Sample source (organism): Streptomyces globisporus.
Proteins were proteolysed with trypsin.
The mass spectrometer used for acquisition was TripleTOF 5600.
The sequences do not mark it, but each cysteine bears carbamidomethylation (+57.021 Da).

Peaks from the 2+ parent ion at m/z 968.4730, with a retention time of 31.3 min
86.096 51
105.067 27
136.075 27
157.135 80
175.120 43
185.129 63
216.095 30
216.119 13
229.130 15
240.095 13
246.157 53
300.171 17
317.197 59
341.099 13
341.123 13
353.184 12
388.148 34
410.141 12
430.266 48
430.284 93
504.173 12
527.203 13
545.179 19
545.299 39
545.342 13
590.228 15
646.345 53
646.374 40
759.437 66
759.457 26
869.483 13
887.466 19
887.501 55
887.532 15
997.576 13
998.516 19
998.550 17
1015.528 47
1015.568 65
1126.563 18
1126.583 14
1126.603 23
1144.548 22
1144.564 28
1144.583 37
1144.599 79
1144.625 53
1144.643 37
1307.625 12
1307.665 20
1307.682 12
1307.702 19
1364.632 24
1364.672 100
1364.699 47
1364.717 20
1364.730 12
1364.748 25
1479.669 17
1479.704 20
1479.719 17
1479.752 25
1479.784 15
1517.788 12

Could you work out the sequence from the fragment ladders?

The precursor has m/z 968.4730 and charge 2+, which gives a neutral mass of 1934.931 Da.

y ladder as read from the C-terminus, with water plus a proton (19.018) as the base:
y1 175.120: +156.102 = R
y2 246.157: +71.037 = A
y3 317.197: +71.040 = A
y4 430.284: +113.087 = L/I
y5 545.299: +115.015 = D
y6 646.345: +101.046 = T
y7 759.437: +113.092 = L/I
y8 887.501: +128.064 = Q
y9 1015.568: +128.067 = Q
y10 1144.599: +129.031 = E
y11 1307.665: +163.066 = Y
y12 1364.672: +57.007 = G
y13 1479.704: +115.032 = D
How far from the last y ion to MH+? 456.23 = an unread stretch

These steps get as far as {456.23}DGYEQQLTDLAAR, leaving the gaps open. L is written for L/I.

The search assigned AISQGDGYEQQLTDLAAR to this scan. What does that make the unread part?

AISQG weighs 456.233, for the gap of 456.23.
Peptide mass: 1934.933 Da (calculated).

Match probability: 99%
Peak identities:
| m/z | ion |
|---|---|
| 175.120 | y1 +R |
| 246.157 | y2 +A |
| 317.197 | y3 +A |
| 430.284 | y4 +L |
| 545.299 | y5 +D |
| 646.345 | y6 +T |
| 759.437 | y7 +L |
| 887.501 | y8 +Q |
| 1015.568 | y9 +Q |
| 1144.599 | y10 +E |
| 1307.665 | y11 +Y |
| 1364.672 | y12 +G |
| 1479.704 | y13 +D |
| 185.129 | b2 +AI |
| 229.130 | y2-NH3 |
| 300.171 | y3-NH3 |
| 869.483 | y8-H2O |
| 998.516 | y9-NH3 |
| 1126.583 | y10-H2O |
| 157.135 | a2 |
| 388.148 | int. SQGD |
| 86.096 | imm(L/I) |
| 136.075 | imm(Y) |